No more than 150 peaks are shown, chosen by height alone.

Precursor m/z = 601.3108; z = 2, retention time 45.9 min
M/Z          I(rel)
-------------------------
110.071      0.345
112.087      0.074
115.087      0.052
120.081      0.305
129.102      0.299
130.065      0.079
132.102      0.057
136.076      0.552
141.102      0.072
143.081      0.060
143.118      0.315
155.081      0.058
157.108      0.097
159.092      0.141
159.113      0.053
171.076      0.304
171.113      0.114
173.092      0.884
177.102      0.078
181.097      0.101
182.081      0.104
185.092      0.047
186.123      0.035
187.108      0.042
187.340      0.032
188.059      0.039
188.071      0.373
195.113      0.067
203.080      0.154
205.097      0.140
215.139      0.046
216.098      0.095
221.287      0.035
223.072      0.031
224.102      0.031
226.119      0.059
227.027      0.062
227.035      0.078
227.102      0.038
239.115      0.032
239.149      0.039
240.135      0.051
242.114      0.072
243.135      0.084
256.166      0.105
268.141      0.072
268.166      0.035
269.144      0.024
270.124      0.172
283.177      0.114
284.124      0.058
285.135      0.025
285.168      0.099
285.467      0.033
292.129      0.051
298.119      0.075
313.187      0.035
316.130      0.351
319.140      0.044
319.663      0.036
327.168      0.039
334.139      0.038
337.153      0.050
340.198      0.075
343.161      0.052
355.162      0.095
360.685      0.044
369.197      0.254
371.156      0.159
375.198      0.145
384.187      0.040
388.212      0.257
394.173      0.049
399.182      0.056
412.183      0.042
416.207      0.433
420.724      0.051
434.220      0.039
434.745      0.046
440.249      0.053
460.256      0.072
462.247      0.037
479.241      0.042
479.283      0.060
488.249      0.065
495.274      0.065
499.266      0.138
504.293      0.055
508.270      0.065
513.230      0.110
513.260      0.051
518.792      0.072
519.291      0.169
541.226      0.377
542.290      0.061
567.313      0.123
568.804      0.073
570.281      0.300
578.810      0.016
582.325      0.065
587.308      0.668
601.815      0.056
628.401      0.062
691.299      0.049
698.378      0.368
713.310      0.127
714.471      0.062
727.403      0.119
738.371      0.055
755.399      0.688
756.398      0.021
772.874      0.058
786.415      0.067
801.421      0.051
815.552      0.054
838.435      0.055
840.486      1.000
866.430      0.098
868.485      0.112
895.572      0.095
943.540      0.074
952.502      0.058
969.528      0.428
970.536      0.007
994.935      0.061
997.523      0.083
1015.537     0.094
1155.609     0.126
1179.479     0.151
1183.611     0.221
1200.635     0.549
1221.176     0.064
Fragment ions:
205.097: y1 +W
334.139: y2 +E
786.415: y7
285.168: b2 +RQ
416.207: b3 +M
513.260: b4 +P
570.281: b5 +G
698.378: b6 +K
755.399: b7 +G
868.485: b8 +L
434.745: b8^2
997.523: b9 +E
499.266: b9^2
316.130: y2-18
268.141: b2-17
399.182: b3-17
738.371: b7-17
369.197: b7-18^2
388.212: a3
542.290: a5
727.403: a7
840.486: a8
969.528: a9
283.177: PGK internal
340.198: PGKG internal
582.325: PGKGLE internal
112.087: imm. R-17
159.092: imm. W
269.144: b2-17 isotope
756.398: b7 isotope
970.536: a9 isotope
Suggested sequence: RQMPGKGLEW [confident, 99%]
Modifications: none
Elemental formula: C53H84N16O14S
Precursor mass error: -0.3 ppm
Bond coverage: 8 of 9
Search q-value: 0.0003
Precursor neutral mass: 1200.607 Da

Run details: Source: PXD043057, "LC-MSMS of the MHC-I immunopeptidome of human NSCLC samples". The sample material stems from Homo sapiens. Proteogenomic study of the MHC class I immunopeptidome of primary non-small cell lung cancer tumors, using sample-specific RNA-seq databases to identify MHC I-associated peptides and classify them as mutated or unmutated tumor antigens. All runs are tumor samples from individual patients, some injected twice, with no treatment or control groups. Recorded for this sample: material: lung tumor tissue; clinical group: non-small cell lung carcinoma; extract: MHC class I immunoprecipitation (W6/32), eluted peptides. Keep in mind that nobody digested this sample with a protease before measuring it. Spectra from orbitrap.